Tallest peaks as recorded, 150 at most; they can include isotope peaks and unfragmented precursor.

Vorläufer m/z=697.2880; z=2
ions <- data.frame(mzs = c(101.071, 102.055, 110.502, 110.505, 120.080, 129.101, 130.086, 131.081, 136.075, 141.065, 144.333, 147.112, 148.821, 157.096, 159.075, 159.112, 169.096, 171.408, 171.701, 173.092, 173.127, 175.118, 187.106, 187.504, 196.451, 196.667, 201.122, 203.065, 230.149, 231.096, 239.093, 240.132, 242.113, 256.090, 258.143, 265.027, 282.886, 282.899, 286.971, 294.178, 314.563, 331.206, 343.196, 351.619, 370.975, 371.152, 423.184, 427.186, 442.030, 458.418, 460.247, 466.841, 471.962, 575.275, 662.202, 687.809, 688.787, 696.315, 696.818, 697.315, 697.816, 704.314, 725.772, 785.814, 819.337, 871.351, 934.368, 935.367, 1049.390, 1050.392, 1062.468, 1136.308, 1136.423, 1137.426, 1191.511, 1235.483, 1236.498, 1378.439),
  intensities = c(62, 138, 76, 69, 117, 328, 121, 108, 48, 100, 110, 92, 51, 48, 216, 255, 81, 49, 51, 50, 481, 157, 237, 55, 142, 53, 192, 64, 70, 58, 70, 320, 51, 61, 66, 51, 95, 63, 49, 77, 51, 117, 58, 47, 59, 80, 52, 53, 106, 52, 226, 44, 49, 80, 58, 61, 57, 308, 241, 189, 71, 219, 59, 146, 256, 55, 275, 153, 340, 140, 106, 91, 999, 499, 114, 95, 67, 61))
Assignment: ASVSDDDEDEGVR, high
Modifications: none
Elemental formula: C53H84N16O28
Error: -1.9 ppm
Explained intensity: 54%
Bonds covered: 10 of 12
Protein: Eukaryotic translation initiation factor 5B (eif5b, A0A671U8Y3)
Position in protein: 109-121
Protein's organism: Sparus aurata
Assignments: 175.118 -> y1 | 331.206 -> y3 | 460.247 -> y4 | 575.275 -> y5 | 704.314 -> y6 | 819.337 -> y7 | 934.368 -> y8 | 1049.390 -> y9 | 1136.423 -> y10 | 1235.483 -> y11 | 159.075 -> b2 | 258.143 -> b3 | 141.065 -> b2-18 | 240.132 -> b3-18 | 131.081 -> a2 | 230.149 -> a3 | 129.101 -> int GV-28 | 157.096 -> int GV | 159.112 -> int SV-28 | 169.096 -> int SV-18 | 187.106 -> int SV | 203.065 -> int SD | 102.055 -> E immonium | 935.367 -> y8 iso1 | 1050.392 -> y9 iso1 | 1137.426 -> y10 iso1

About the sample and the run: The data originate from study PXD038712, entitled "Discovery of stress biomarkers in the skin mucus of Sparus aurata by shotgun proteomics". The sample is from Sparus aurata. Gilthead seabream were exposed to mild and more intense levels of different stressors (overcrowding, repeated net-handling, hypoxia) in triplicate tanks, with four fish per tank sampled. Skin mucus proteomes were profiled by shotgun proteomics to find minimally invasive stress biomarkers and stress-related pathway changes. Sample details: material: skin mucus; treatment: repeated net-handling. Proteins were cut into peptides with trypsin. Spectra were acquired on Q Exactive.